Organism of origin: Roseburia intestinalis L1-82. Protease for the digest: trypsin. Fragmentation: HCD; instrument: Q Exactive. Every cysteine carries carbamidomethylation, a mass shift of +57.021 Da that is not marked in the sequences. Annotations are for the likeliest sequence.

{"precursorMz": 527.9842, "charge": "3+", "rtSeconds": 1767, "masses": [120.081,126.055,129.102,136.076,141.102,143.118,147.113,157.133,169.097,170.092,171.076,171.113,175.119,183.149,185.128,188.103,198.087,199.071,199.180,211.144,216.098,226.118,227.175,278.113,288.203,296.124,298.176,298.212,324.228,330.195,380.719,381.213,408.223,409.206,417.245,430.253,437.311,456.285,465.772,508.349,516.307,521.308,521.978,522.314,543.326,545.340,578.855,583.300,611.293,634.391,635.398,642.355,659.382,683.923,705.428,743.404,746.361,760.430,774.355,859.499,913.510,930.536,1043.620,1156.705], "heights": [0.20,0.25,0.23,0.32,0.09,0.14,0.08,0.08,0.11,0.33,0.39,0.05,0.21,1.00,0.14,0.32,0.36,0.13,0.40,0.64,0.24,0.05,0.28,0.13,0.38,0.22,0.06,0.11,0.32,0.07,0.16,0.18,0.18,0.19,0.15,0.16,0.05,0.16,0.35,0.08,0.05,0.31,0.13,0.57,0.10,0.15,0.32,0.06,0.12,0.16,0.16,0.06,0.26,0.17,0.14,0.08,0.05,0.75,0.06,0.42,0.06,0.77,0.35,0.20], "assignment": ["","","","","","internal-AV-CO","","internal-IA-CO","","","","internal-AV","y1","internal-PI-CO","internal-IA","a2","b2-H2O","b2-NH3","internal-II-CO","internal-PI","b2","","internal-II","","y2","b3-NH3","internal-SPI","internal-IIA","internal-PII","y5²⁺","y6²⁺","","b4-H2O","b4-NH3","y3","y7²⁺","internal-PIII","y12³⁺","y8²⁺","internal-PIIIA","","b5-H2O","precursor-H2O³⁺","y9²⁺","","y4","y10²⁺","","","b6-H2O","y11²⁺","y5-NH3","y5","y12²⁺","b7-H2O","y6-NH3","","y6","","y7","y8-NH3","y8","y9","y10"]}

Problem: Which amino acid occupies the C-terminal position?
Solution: R, that is, arginine.

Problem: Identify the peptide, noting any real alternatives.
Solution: QSPIIIAVTNKELR
How sure: firm, 99%